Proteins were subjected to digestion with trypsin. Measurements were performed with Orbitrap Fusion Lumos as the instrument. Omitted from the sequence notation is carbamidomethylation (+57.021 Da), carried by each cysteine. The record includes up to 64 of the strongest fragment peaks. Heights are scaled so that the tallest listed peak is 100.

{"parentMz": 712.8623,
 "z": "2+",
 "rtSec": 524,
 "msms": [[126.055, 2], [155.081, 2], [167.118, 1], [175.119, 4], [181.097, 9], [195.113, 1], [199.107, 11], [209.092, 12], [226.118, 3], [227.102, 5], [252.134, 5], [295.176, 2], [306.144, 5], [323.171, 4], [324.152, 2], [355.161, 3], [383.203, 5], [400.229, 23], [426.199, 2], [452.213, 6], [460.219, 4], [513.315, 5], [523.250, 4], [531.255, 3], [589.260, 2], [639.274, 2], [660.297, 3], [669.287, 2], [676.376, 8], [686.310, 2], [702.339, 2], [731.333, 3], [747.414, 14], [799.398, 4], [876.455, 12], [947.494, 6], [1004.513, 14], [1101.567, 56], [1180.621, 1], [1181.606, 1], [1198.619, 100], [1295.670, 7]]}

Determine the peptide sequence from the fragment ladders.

Neutral mass 1423.710 Da (precursor m/z 712.8623, 2+).

y series read C-terminus first; origin at water plus a proton (19.018):
y1 175.119: +156.101 = R
y3 400.229: +225.110 = perhaps P + Q (order unknown)
y4 513.315: +113.086 = L/I
y5 676.376: +163.061 = Y
y6 747.414: +71.038 = A
y7 876.455: +129.041 = E
y8 947.494: +71.039 = A
y9 1004.513: +57.019 = G
y10 1101.567: +97.054 = P
y11 1198.619: +97.052 = P
y12 1295.670: +97.051 = P
From the end of the y ladder to the whole peptide (MH+): 129.05 = E

b ions, from the N-terminus, starting at a proton (1.007):
b2 227.102: +226.095 = perhaps E + P (order unknown)
b3 324.152: +97.050 = P

From these steps alone: EPPPGAEAYL(225.110 Da)R. L is written for L/I.

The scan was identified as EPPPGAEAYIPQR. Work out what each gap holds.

The gap of 225.110 is PQ, calculated 225.111.
Peptide mass: 1423.710 Da (calculated).

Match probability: 99%
Annotation: 155.081 int. PG, 167.118 int. PP-CO, 175.119 y1, 195.113 int. PP, 199.107 a2, 209.092 b2-H2O, 226.118 int. PQ, 227.102 b2, 252.134 int. PPG, 306.144 b3-H2O, 323.171 int. PPGA, 324.152 b3, 355.161 int. PGAE, 383.203 y3-NH3, 400.229 y3, 426.199 int. PGAEA, 452.213 int. PPGAE, 460.219 b5-H2O, 513.315 y4, 523.250 int. PPGAEA, 531.255 b6-H2O, 589.260 int. PGAEAY, 660.297 b7-H2O, 676.376 y5, 731.333 b8-H2O, 747.414 y6, 876.455 y7, 947.494 y8, 1004.513 y9, 1101.567 y10, 1198.619 y11, 1295.670 y12